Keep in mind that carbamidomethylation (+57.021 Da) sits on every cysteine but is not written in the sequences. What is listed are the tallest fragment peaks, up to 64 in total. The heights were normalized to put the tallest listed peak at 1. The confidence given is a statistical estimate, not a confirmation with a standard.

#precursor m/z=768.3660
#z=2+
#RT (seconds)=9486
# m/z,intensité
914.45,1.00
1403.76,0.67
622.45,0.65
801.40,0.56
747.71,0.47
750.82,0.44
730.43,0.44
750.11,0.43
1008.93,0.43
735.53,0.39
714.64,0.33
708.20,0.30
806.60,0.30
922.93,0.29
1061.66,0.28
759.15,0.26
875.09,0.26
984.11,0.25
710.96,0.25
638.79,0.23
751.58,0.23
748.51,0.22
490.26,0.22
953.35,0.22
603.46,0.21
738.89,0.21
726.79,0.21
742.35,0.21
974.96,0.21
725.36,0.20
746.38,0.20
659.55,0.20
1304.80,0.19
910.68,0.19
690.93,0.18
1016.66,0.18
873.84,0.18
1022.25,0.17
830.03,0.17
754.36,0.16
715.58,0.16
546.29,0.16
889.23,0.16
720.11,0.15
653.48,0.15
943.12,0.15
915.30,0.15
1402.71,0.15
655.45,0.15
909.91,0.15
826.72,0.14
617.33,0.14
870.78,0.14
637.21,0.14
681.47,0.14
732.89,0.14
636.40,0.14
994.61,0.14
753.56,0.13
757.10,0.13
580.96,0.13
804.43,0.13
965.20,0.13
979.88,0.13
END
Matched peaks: 617.33: b5, 622.45: y5, 730.43: b6, 735.53: y6, 801.40: b7, 806.60: y7, 914.45: b8, 915.30: b8 iso1, 1061.66: b9, 1304.80: b11, 1403.76: b12
Hits:
  [+43.0058]-SEEDLIAIFNEVN (85%)
Mods: carbamylation on the N-terminus; Molecular formula: C66H102N16O26; Precursor mass error: +1.5 ppm; Intensity explained: 30%; Cleavages seen: 7 of 12; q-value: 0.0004; Protein's organism: Bacillus subtilis; Measured neutral mass: 1534.717 Da; Stretches of unproven order: S1-L5, N10-E11

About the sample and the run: Organism of origin: Bacillus subtilis subsp. subtilis str. 168. The sample: strain: 168 trp+; material: cells; extract: Lys-C digest; method: LTQ Orbitrap Elite, CID. Fragmentation was carried out by CID. Fragment masses are of low resolution, good to about 0.5 m/z.